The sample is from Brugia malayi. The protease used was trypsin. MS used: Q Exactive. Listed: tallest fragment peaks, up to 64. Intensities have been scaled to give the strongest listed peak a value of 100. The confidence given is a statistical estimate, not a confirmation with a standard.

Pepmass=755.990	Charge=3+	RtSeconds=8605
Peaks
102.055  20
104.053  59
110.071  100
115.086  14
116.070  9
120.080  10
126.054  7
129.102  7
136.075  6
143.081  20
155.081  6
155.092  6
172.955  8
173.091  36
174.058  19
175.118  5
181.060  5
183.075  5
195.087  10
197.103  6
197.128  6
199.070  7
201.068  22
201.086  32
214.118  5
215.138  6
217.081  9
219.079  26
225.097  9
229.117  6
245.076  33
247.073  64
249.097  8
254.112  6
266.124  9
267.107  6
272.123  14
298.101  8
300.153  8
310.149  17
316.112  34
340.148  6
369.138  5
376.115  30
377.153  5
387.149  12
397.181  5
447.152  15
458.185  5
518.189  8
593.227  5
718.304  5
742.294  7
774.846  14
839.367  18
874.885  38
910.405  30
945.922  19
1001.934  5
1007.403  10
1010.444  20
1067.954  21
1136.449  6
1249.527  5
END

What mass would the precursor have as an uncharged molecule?
The m/z less the proton mass (1.00728), all multiplied by 3, is 2264.948 Da.

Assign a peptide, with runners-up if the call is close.
MDEAAAELDALEHQSEESHGP (confident, 99%)

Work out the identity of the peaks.
| m/z | ion |
|---|---|
| 116.070 | y_1 |
| 173.091 | y_2 |
| 310.149 | y_3 |
| 397.181 | y_4 |
| 742.294 | y_7 |
| 1007.403 | y_9 |
| 1136.449 | y_10 |
| 1249.527 | y_11 |
| 718.304 | y_13++ |
| 774.846 | y_14++ |
| 839.367 | y_15++ |
| 874.885 | y_16++ |
| 910.405 | y_17++ |
| 945.922 | y_18++ |
| 1010.444 | y_19++ |
| 1067.954 | y_20++ |
| 247.073 | b_2 |
| 376.115 | b_3 |
| 447.152 | b_4 |
| 518.189 | b_5 |
| 155.081 | y_2-H2O |
| 1001.934 | y_19-NH3++ |
| 219.079 | a_2 |
| 115.086 | int AA-CO |
| 143.081 | int AA |
| 183.075 | int EA-H2O |
| 195.087 | int HG |
| 197.103 | int SH-CO |
| 199.070 | int SE-H2O |
| 201.086 | int EA |
| 214.118 | int AAA |
| 217.081 | int SE |
| 225.097 | int SH |
| 229.117 | int LD |
| 245.076 | int DE |
| 249.097 | int EH-H2O |
| 254.112 | int EAA-H2O |
| 266.124 | int HQ |
| 267.107 | int EH |
| 272.123 | int EAA |
| 298.101 | int DEA-H2O |
| 300.153 | int LDA |
| 316.112 | int DEA |
| 387.149 | int DEAA |
| 102.055 | imm E |
| 104.053 | imm M |
| 110.071 | imm H |

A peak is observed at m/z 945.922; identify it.
The ion y_18++ gives the peak at m/z 945.922; it corresponds to the last 18 residues (AAAELDALEHQSEESHGP), charge 2+.